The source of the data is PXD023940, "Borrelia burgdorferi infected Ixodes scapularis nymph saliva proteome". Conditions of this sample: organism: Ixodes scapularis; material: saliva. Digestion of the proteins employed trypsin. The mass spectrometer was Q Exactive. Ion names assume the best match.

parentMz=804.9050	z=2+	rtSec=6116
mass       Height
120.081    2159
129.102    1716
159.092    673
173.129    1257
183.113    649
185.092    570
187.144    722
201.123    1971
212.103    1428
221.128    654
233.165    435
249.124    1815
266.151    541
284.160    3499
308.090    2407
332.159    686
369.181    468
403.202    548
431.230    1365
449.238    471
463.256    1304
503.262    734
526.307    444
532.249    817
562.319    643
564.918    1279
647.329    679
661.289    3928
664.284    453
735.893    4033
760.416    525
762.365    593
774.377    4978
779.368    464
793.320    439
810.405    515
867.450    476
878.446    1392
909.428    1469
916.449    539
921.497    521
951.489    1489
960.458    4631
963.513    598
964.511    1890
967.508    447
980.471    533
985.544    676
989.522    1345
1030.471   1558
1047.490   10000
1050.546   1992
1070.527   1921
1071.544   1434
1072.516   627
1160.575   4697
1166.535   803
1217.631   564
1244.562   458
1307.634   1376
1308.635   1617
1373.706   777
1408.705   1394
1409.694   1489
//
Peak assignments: 403.202 y3 | 532.249 y4 | 661.289 y5 | 774.377 y6 | 960.458 y7 | 1047.490 y8 | 1160.575 y9 | 1307.634 y10 | 1408.705 y11 | 201.123 b2 | 449.238 b4 | 562.319 b5 | 1030.471 y8-NH3 | 183.113 b2-H2O | 284.160 b3-H2O | 431.230 b4-H2O | 173.129 a2 | 221.128 int. TF-CO | 249.124 int. TF | 463.256 int. TTFL | 120.081 Imm-F | 159.092 Imm-W | 1308.635 y10 iso1
Likeliest peptide: VTTFLSWIEENRN (99%)
Mods: none
Formula: C72H109N19O23
Mass error: +0.7 ppm
Protein match: Coagulation factor, putative (8028246, B7PDD5)
Location: 283-295